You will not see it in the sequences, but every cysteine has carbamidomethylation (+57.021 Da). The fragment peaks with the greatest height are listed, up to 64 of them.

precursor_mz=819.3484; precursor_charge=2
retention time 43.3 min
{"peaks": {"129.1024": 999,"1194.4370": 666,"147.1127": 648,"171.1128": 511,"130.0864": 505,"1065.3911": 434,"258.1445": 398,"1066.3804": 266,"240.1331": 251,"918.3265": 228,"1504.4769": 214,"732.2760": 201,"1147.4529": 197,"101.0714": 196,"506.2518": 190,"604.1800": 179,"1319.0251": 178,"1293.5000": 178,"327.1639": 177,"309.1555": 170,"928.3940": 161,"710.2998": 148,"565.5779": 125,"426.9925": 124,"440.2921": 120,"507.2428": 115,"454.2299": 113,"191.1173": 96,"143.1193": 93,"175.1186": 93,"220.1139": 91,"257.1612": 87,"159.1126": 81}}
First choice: LGSSVEFADSCMGQK with a sodium ion in place of a proton (+21.982 Da) (unlocalised) (0.90)
Source protein: Phosphoglycerate kinase (pgk, A0A0B7GTT2)
Neutral mass: 1636.682 Da
Matched peaks:
y1+	147.1127
y6+	710.2998
y8+	918.3265
y9+	1065.3911
y10+	1194.4370
y11+	1293.5000
b2+	171.1128
b3+	258.1445
b9+	928.3940
y1-H2O+	129.1024
y1-NH3+	130.0864
b3-H2O+	240.1331
b4-H2O+	327.1639
a2+	143.1193
Imm-Q	101.0714

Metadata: The sample: material: cell pellet. Protein cleavage by trypsin. The instrument in this experiment was Q Exactive.